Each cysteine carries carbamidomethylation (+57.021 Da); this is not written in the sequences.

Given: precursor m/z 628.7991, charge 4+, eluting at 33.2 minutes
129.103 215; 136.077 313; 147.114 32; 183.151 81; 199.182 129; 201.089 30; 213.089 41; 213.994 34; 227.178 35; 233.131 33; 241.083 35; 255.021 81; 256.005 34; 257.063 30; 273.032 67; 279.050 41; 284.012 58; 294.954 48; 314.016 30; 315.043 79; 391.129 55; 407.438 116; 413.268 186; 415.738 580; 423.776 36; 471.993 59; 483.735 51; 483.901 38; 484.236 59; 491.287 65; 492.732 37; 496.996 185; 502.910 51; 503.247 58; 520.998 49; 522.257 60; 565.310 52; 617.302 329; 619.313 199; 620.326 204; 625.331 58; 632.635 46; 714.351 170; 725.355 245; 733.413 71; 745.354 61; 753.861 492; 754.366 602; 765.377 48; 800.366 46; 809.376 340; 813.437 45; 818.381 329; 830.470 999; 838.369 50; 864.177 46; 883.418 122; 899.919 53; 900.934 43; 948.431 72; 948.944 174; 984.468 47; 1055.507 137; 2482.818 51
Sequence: LLM(ox)ENPYEGPDSQKEKDSNSSK
Confidence: confident
Modified residues: oxidation on M3
Mass error: +9.5 ppm
From protein: Sister chromatid cohesion protein DCC1 (DSCC1, Q9BVC3)
Position in protein: 141-162
Species: Homo sapiens
Precursor neutral mass: 2511.167 Da
Residues the ladder does not order: M3-E4, P10-D11, S12-E15, K16-D17, S18-S21
Annotated peaks: 147.114 y1 | 522.257 y5 | 765.377 y7 | 619.313 y11^2+ | 725.355 y13^2+ | 483.901 y13^3+ | 753.861 y14^2+ | 502.910 y14^3+ | 818.381 y15^2+ | 899.919 y16^2+ | 948.431 y17^2+ | 632.635 y17^3+ | 800.366 y21^3+ | 227.178 b2 | 503.247 b4 | 617.302 b5 | 714.351 b6 | 129.103 y1-H2O | 745.354 y14-NH3^2+ | 809.376 y15-H2O^2+ | 199.182 a2 | 391.129 int M(ox)EN | 136.077 imm. Y | 484.236 y13^3+ M+1 | 754.366 y14^2+ M+1

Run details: Sample origin: Homo sapiens. The protease used was trypsin. How were the ions fragmented? By HCD.